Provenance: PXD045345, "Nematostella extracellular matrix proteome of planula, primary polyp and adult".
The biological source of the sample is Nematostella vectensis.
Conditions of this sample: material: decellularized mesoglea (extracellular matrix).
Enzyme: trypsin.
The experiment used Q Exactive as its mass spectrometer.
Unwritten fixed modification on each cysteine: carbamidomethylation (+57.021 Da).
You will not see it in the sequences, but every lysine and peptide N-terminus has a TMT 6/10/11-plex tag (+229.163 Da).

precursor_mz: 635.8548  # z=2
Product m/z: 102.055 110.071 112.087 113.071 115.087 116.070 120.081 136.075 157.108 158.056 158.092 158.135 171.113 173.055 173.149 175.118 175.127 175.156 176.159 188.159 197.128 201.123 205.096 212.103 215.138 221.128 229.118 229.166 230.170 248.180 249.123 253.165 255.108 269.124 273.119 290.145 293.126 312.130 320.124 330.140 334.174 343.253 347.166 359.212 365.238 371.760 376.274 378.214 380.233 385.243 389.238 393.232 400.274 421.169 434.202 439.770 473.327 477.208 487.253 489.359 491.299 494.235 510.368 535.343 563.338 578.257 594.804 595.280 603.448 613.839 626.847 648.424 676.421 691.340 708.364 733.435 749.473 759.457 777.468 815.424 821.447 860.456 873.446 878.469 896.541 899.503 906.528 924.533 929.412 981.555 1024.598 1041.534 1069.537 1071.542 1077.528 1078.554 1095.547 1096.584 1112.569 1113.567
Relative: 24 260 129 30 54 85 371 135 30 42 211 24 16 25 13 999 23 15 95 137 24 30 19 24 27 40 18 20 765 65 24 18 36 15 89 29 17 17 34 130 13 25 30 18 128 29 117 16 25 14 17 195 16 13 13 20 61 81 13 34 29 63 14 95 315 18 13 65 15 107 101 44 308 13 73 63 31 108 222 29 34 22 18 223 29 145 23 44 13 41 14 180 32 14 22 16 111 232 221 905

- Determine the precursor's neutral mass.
  The value is 1269.695 Da, the product of (m/z − 1.00728) and 2.

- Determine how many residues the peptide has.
  9 residues.

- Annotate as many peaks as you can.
  m/z 175.118: y1 +R
m/z 290.145: y2 +D
m/z 347.166: y3 +G
m/z 494.235: y4 +F
m/z 595.280: y5 +T
m/z 708.364: y6 +L
m/z 821.447: y7 +L
m/z 878.469: y8 +G
m/z 393.232: b1 +Y
m/z 563.338: b3 +GL
m/z 676.421: b4 +L
m/z 777.468: b5 +T
m/z 924.533: b6 +F
m/z 981.555: b7 +G
m/z 1096.584: b8 +D
m/z 157.108: y1-H2O
m/z 158.092: y1-NH3
m/z 273.119: y2-NH3
m/z 330.140: y3-NH3
m/z 477.208: y4-NH3
m/z 578.257: y5-NH3
m/z 691.340: y6-NH3
m/z 860.456: y8-H2O
m/z 759.457: b5-H2O
m/z 906.528: b6-H2O
m/z 365.238: a1
m/z 535.343: a3
m/z 648.424: a4
m/z 749.473: a5
m/z 896.541: a6
m/z 626.847: parent-H2O 2+
m/z 171.113: int GL
m/z 173.055: int GD
m/z 197.128: int LT-H2O
m/z 205.096: int FG
m/z 215.138: int LT
m/z 221.128: int TF-CO
m/z 249.123: int TF
m/z 320.124: int FGD
m/z 385.243: int GLLT
m/z 421.169: int TFGD
m/z 112.087: immonium R-NH3
m/z 120.081: immonium F
m/z 136.075: immonium Y
m/z 230.170: cleaved tag

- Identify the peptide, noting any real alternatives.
  YGLLTFGDR (prob. 99%)

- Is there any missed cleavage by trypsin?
  Count: 0.